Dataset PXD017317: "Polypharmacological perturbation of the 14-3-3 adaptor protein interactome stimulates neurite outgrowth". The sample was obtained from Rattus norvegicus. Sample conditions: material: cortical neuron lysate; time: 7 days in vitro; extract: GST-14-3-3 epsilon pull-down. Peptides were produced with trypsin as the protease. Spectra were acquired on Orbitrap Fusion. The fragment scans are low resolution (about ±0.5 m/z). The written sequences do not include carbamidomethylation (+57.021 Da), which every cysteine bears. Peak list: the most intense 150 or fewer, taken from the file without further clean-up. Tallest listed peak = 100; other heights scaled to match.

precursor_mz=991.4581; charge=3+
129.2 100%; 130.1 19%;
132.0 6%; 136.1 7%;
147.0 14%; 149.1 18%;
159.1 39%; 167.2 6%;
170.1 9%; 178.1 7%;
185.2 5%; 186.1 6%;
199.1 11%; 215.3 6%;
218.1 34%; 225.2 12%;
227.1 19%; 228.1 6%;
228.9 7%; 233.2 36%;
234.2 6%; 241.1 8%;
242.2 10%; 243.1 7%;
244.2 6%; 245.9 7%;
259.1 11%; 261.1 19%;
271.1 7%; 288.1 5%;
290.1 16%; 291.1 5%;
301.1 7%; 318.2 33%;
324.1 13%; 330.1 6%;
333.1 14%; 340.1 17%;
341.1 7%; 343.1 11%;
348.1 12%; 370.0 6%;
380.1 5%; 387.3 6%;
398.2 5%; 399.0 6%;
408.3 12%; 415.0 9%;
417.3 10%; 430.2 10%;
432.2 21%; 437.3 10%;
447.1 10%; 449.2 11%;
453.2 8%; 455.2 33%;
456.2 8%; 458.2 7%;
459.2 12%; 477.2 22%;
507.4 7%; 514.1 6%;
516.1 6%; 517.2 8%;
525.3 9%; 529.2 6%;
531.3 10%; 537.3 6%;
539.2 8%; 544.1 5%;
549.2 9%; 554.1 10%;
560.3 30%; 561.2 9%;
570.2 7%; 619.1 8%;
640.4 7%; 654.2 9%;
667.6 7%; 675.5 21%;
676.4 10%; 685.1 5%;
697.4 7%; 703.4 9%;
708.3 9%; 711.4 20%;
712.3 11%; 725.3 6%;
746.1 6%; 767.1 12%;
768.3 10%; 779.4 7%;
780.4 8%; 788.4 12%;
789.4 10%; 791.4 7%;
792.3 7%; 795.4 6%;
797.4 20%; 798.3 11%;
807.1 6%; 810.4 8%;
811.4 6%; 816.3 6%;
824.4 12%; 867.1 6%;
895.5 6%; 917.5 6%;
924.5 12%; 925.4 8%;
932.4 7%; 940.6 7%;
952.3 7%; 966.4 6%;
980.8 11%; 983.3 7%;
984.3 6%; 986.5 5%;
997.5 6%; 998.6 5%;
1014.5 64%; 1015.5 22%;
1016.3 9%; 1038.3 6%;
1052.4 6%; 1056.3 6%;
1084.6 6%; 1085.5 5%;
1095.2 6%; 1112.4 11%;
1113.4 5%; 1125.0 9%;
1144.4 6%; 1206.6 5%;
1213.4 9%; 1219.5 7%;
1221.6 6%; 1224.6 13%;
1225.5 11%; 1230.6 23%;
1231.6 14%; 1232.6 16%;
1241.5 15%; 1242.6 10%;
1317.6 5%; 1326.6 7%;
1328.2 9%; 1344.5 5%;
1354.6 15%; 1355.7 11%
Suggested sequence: WMNVGHEEEELKPYSEPELDLNDAK (near certain, 99%)
Chemical formula: C130H194N32O46S | Error: -0.7 ppm | Source protein: Serine/threonine-protein kinase MARK1 (Mark1, O08678) | Species: Rattus norvegicus | Precursor neutral mass: 2971.352 Da | Residues the ladder does not order: W1-M2, G5-H6, K12-Y14, S15-E16
Annotation: 129.2 = y1-H2O+ | 136.1 = imm(Y) | 147.0 = y1+ | 159.1 = imm(W) | 218.1 = y2+ | 290.1 = a2+ | 318.2 = b2+ | 333.1 = y3+ | 432.2 = b3+ | 447.1 = y4+ | 459.2 = y8++ | 531.3 = b4+ | 560.3 = y5+ | 561.2 = y5+ isotope | 675.5 = y6+ | 676.4 = y6+ isotope | 708.3 = b6-NH3+ | 725.3 = b6+ | 788.4 = y7+ | 917.5 = y8+ | 966.4 = b8-NH3+ | 997.5 = y9-NH3+ | 1014.5 = y9+ | 1015.5 = y9+ isotope | 1112.4 = b9+ | 1113.4 = b9+ isotope | 1221.6 = y21++ | 1230.6 = y11+ | 1231.6 = y11+ isotope | 1241.5 = b10+ | 1242.6 = b10+ isotope | 1328.2 = y23++ | 1354.6 = b11+ | 1355.7 = b11+ isotope